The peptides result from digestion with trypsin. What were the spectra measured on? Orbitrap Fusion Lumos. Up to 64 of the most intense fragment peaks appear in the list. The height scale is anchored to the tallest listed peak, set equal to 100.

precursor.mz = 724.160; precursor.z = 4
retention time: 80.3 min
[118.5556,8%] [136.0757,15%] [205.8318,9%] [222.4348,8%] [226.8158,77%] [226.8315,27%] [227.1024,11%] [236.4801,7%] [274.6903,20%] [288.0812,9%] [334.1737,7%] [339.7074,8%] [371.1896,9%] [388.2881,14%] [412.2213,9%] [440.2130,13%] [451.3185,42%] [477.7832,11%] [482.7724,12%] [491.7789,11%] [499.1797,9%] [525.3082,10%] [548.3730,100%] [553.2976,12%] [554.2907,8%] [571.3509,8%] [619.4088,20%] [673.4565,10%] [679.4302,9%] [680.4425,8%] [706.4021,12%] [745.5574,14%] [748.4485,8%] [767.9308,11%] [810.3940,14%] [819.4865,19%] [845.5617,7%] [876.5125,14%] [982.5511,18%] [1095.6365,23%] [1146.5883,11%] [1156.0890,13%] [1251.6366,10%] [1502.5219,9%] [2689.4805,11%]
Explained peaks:
mz,ion
548.37,y2
451.32,y1
1095.64,b7
274.69,y2²⁺
619.41,y3
819.49,b5
982.55,b6
136.08,immonium Y
876.51,y6
440.21,internal PEGGV
706.40,b4
482.77,b6-H2O²⁺
553.30,internal PEGGVI
227.10,internal PE
767.93,b12²⁺
491.78,b6²⁺
371.19,internal IQE
748.45,y4
334.17,internal GIY
Sequences that fit: {"TK(tmtpro)DGIYLPEGGVIQEIGAEAPK(tmtpro)": "90%"}
Modified residues: a TMTpro tag on K2 and a TMTpro tag on K22 | Monoisotopic mass: 2892.6094 Da | Matched intensity: 53% | Order not shown by the fragments: T1-G4, P8-V12, I13-I16, G17-A18